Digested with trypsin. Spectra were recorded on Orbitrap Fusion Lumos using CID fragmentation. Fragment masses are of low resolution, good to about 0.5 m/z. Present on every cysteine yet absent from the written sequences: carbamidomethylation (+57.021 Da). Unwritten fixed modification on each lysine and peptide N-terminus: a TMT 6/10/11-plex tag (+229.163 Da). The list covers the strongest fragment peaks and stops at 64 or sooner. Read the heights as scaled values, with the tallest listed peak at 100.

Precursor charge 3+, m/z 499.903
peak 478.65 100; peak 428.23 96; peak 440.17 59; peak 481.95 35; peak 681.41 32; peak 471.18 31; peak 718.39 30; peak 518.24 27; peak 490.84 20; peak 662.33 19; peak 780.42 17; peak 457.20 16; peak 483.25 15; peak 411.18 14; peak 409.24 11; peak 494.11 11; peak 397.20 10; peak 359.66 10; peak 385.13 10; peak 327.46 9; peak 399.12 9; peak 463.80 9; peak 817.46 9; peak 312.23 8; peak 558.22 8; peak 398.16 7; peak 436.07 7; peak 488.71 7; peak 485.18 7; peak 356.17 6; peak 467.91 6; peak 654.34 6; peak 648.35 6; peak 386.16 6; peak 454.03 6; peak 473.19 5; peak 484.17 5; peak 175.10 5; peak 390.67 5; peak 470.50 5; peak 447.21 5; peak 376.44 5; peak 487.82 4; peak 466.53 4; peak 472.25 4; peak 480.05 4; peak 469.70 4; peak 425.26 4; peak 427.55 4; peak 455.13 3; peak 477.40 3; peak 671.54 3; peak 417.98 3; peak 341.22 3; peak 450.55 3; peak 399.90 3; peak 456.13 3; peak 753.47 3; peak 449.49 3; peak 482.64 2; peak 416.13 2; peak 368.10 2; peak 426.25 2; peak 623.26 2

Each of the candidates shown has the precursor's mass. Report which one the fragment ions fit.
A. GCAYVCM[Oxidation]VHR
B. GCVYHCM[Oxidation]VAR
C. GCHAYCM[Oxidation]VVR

It is A, GCAYVCM[Oxidation]VHR. b and y ions matched to peaks: 14 for A, 3 for B and 4 for C.

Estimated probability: 0.99
Identified fragments:
ion	m/z
y1+	175.10
y2+	312.23
y5++	359.66
y6++	409.24
y3+	411.18
b2+	447.21
b6++	471.18
y7++	490.84
p-H2O+++	494.11
b3+	518.24
y4+	558.22
b9++	662.33
b4+	681.41
y5+	718.39
b5+	780.42
y6+	817.46